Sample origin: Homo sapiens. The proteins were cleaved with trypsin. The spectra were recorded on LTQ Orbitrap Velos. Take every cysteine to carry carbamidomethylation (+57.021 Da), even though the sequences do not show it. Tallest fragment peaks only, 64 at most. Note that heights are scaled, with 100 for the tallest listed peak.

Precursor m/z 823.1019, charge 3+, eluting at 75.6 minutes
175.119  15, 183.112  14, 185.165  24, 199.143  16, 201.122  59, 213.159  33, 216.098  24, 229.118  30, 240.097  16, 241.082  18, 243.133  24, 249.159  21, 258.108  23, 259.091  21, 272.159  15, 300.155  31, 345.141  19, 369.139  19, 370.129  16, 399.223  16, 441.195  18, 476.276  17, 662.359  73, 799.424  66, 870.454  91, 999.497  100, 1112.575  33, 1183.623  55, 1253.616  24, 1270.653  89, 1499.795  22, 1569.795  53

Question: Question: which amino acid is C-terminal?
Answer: It is arginine (R).

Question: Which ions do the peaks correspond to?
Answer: 175.119 = y(1)+, 183.112 = b(2)-H2O+, 185.165 = VL-CO internal, 199.143 = VV internal, 201.122 = b(2)+, 213.159 = VL internal, 216.098 = SQ internal, 229.118 = EV internal, 240.097 = QE-H2O internal, 241.082 = EE-H2O internal, 243.133 = LE internal, 258.108 = QE internal, 259.091 = EE internal, 272.159 = LSA internal, 300.155 = LAD internal, 345.141 = SQE internal, 399.223 = VLAD internal, 441.195 = b(4)-NH3+, 476.276 = y(4)+, 662.359 = y(5)+, 799.424 = y(6)+, 870.454 = y(7)+, 999.497 = y(8)+, 1112.575 = y(9)+, 1183.623 = y(10)+, 1253.616 = y(11)-NH3+, 1270.653 = y(11)+, 1569.795 = y(14)+

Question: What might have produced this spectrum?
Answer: LSQEEVVLADLSALEAHWSTLR
Chance of being right: 0.99
Other possibilities: nothing close

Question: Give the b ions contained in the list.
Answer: b2.

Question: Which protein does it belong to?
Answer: Microtubule-actin cross-linking factor 1, isoforms 1/2/3/4/5 (MACF1, Q9UPN3), residues 1180 to 1201.

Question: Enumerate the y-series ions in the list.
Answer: y1, y4, y5, y6, y7, y8, y9, y10, y11 and y14.